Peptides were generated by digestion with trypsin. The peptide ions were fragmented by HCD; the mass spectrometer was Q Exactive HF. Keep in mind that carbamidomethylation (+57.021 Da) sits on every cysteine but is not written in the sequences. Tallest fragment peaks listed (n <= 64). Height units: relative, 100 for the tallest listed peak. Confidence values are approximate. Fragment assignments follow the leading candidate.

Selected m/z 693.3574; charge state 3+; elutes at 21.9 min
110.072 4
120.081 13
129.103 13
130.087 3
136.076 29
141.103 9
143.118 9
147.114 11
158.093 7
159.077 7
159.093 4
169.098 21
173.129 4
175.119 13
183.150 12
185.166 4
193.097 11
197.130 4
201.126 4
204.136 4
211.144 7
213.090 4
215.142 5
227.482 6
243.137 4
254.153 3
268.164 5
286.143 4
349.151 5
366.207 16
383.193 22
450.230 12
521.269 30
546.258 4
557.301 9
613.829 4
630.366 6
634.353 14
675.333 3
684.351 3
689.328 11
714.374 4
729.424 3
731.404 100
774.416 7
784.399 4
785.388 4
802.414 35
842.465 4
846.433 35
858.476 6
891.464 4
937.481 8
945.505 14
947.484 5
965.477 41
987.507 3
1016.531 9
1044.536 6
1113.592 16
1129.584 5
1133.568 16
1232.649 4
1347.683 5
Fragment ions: {"136.076": "imm. Y", "141.103": "internal PA-CO", "158.093": "y1-NH3+", "159.077": "internal AS", "169.098": "internal PA", "173.129": "internal LS-CO", "175.119": "y1+", "183.150": "internal PL-CO", "201.126": "internal LS", "211.144": "internal PL", "268.164": "b2-NH3+", "366.207": "y7++", "383.193": "internal PAVD", "450.230": "y4+", "521.269": "y5+", "557.301": "y11++", "634.353": "y6+", "689.328": "b6+", "714.374": "y7-NH3+", "731.404": "y7+", "774.416": "a7+", "784.399": "b7-H2O+", "785.388": "b7-NH3+", "802.414": "b7+", "846.433": "y8+", "937.481": "a8+", "945.505": "y9+", "965.477": "b8+", "1016.531": "y10+", "1113.592": "y11+", "1133.568": "b10+"}
Best hit: [Carbamyl]-KLSEMGIYPAVDPLASTSR
ID confidence: 35%
Precursor neutral mass: 2077.050 Da